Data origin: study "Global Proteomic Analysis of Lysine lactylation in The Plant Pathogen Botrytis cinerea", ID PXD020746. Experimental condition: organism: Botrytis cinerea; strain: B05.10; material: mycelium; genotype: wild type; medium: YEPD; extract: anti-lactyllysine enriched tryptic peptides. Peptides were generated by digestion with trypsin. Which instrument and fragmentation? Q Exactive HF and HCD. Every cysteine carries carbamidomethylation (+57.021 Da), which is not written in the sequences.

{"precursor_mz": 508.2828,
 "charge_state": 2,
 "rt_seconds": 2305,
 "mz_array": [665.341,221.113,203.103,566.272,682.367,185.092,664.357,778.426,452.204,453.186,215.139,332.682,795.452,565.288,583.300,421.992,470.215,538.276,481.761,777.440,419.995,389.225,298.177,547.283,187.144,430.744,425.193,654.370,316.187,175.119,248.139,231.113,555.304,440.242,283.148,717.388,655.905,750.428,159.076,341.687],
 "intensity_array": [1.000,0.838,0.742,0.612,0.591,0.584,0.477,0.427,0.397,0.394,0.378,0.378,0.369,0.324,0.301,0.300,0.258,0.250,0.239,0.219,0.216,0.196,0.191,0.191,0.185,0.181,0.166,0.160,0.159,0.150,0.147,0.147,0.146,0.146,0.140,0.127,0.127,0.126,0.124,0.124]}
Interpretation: QFGHIVLTT
Estimated confidence: very strong, 99%
Close rivals: none
Modifications: none
Molecular formula: C47H74N12O13
Theoretical neutral mass: 1014.5498 Da
Mass error: +1.2 ppm
Explained intensity: 75%
Bonds covered: 4 of 8
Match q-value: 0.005
Specificity: one end was not made by the enzyme
Peak labels:
221.113  y2+
470.215  b4+
583.300  b5+
682.367  b6+
341.687  b6++
795.452  b7+
203.103  y2-H2O+
316.187  y3-H2O+
452.204  b4-H2O+
453.186  b4-NH3+
565.288  b5-H2O+
566.272  b5-NH3+
283.148  b5-H2O++
664.357  b6-H2O+
665.341  b6-NH3+
332.682  b6-H2O++
777.440  b7-H2O+
778.426  b7-NH3+
389.225  b7-H2O++
440.242  b8-NH3++
248.139  a2+
555.304  a5+
654.370  a6+
187.144  LT-CO internal
215.139  LT internal